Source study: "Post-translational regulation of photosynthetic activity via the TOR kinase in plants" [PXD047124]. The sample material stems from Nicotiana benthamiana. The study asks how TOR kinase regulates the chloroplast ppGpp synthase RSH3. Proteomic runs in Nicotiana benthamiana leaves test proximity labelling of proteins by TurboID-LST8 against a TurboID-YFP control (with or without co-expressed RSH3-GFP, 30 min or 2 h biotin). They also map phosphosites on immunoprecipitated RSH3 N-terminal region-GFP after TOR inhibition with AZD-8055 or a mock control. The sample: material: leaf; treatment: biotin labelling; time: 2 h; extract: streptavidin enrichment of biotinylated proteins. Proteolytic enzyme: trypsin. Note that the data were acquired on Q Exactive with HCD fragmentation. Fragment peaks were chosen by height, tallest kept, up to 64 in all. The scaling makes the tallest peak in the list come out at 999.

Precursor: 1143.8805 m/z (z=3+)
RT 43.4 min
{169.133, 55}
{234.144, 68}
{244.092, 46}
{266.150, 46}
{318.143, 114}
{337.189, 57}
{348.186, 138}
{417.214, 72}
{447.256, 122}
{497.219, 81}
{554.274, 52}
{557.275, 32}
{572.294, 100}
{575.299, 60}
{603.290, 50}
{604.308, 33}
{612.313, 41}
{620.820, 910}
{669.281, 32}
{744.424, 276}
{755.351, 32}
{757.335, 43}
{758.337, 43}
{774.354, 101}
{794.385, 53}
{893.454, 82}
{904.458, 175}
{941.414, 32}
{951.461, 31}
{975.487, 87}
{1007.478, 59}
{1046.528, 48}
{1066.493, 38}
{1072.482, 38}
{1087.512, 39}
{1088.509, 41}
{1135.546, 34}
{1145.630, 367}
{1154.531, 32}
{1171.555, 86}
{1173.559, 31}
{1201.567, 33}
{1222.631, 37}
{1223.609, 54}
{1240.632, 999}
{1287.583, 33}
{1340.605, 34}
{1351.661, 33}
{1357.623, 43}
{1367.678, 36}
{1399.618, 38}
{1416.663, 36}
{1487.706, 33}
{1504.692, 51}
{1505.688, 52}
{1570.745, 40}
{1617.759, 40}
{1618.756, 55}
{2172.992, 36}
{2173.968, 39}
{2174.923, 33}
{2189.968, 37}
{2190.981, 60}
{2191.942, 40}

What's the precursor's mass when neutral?
It comes to 3428.620 Da, via (m/z − 1.00728) × 3.

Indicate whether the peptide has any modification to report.
Yes, modified as follows: carbamidomethylation on C25.

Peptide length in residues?
Length: 32 residues.

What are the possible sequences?
1. GYPVWGNPNSVDAFLNENSQPPAAC[Carbamidomethyl]PSIVNSK - almost certain

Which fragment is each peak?
1240.632 -> y12 | 620.820 -> y12^2+ | 744.424 -> y7 | 904.458 -> y8 | 348.186 -> y3 | 447.256 -> y4 | 318.143 -> b3 | 774.354 -> b7 | 572.294 -> y11^2+ | 975.487 -> y9 | 1171.555 -> b11 | 497.219 -> internal-PPAAC[Carbamidomethyl] | 417.214 -> b4 | 234.144 -> y2 | 575.299 -> a5 | 2190.981 -> b20 M+1 | 337.189 -> internal-PPAA | 1618.756 -> b15 M+1 | 1223.609 -> y12-NH3 | 1505.688 -> b14 M+1 | 554.274 -> internal-PVWGN | 1504.692 -> b14 | 603.290 -> b5 | 1046.528 -> y10 | 266.150 -> internal-PPA | 244.092 -> internal-NE | 757.335 -> b7-NH3 | 1357.623 -> b13 | 612.313 -> y12-NH3^2+ | 1617.759 -> b15 | 1072.482 -> b10 | 1222.631 -> y12-H2O | 2189.968 -> b20 | 1351.661 -> y13-NH3 | 1154.531 -> b11-NH3

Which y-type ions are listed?
y2, y3, y4, y7, y8, y9, y10, y11 and y12.